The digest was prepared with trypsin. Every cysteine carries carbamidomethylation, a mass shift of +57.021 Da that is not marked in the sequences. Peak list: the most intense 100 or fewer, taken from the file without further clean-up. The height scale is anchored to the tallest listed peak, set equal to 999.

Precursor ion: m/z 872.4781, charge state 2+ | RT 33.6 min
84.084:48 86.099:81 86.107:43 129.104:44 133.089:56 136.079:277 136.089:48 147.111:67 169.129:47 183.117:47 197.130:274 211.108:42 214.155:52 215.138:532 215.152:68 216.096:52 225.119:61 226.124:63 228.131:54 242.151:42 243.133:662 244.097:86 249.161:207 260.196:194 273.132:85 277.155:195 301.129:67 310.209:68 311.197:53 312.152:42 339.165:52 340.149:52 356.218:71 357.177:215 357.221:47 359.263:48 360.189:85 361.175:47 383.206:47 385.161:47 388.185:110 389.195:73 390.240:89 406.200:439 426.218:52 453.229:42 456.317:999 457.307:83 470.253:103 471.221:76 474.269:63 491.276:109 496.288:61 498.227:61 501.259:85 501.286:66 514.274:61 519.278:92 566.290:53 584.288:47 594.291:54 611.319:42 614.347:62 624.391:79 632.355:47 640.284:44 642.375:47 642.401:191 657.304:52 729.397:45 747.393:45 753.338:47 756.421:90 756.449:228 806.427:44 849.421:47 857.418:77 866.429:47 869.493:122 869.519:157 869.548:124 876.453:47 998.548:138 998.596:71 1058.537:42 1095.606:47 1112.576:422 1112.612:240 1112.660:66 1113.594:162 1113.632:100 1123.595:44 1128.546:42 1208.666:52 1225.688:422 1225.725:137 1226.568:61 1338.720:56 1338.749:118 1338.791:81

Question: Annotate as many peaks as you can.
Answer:
| m/z | ion |
|---|---|
| 147.111 | y1 |
| 260.196 | y2 |
| 359.263 | y3 |
| 456.317 | y4 |
| 642.401 | y5 |
| 756.449 | y6 |
| 869.519 | y7 |
| 998.548 | y8 |
| 1112.612 | y9 |
| 1225.688 | y10 |
| 1338.791 | y11 |
| 243.133 | b2 |
| 406.200 | b3 |
| 519.278 | b4 |
| 632.355 | b5 |
| 491.276 | y8-NH3++ |
| 1208.666 | y10-NH3 |
| 225.119 | b2-H2O |
| 388.185 | b3-H2O |
| 501.259 | b4-H2O |
| 614.347 | b5-H2O |
| 215.138 | a2 |
| 197.130 | PV internal |
| 228.131 | LN internal |
| 273.132 | NW-CO internal |
| 277.155 | LY internal |
| 301.129 | NW internal |
| 310.209 | PVI internal |
| 339.165 | LNE-H2O internal |
| 357.177 | LNE internal |
| 383.206 | WPV internal |
| 390.240 | LYL internal |
| 471.221 | NEIN internal |
| 496.288 | WPVI internal |

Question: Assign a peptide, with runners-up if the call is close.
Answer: ELYLLNEINWPVIK
Confidence in the match: high

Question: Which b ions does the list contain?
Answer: b2, b3, b4 and b5.

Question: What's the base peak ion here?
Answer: m/z 456.317 is due to y4, that is, the last 4 residues (PVIK), charge 1+.

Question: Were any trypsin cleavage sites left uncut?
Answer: No site was missed.

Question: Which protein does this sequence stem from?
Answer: DNA repair protein RadA (radA, P56148, Helicobacter pylori), residues 145 to 158.